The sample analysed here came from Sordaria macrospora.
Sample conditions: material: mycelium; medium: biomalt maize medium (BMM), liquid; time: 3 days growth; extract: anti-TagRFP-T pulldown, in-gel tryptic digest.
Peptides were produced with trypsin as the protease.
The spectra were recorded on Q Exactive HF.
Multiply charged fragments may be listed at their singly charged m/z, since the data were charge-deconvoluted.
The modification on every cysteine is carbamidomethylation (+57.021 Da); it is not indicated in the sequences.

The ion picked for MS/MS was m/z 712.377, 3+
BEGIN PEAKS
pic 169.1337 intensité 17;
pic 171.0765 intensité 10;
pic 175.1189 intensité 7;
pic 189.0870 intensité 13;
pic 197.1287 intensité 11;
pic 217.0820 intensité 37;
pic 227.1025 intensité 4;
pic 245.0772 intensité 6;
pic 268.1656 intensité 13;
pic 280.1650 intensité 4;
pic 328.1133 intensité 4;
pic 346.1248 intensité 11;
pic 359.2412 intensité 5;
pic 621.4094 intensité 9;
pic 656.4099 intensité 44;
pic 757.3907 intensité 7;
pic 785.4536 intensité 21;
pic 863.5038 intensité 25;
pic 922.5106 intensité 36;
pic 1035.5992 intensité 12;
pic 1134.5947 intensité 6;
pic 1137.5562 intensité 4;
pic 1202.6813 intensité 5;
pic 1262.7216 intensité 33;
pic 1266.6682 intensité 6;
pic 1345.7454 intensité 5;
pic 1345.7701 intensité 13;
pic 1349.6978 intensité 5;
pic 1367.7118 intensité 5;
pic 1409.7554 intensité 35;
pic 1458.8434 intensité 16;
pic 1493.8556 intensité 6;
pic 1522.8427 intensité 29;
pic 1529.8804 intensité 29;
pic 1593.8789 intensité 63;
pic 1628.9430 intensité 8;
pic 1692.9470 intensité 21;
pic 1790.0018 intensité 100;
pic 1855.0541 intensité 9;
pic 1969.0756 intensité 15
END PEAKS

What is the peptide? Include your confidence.
TDEPVALM(ox)GGLLHEPTVLAR
Assignment confidence: 99%
Next best: none in contention

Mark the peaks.
169.1337 → internal-PV-CO
175.1189 → y1
189.0870 → a2
197.1287 → internal-PV
217.0820 → b2
227.1025 → internal-EP
245.0772 → internal-DE
268.1656 → internal-PVA
328.1133 → b3-H2O
346.1248 → b3
359.2412 → y3
656.4099 → y6
785.4536 → y7
922.5106 → y8
1035.5992 → y9
1262.7216 → y12
1409.7554 → y13
1458.8434 → y14-CH4SO
1522.8427 → y14
1529.8804 → y15-CH4SO
1593.8789 → y15
1628.9430 → y16-CH4SO
1692.9470 → y16
1790.0018 → y17
1855.0541 → y18-CH4SO

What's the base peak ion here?
Ion y17 is the peak at m/z 1790.0018: the last 17 residues (PVALMGGLLHEPTVLAR), charge 1+.

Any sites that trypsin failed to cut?
No site was missed.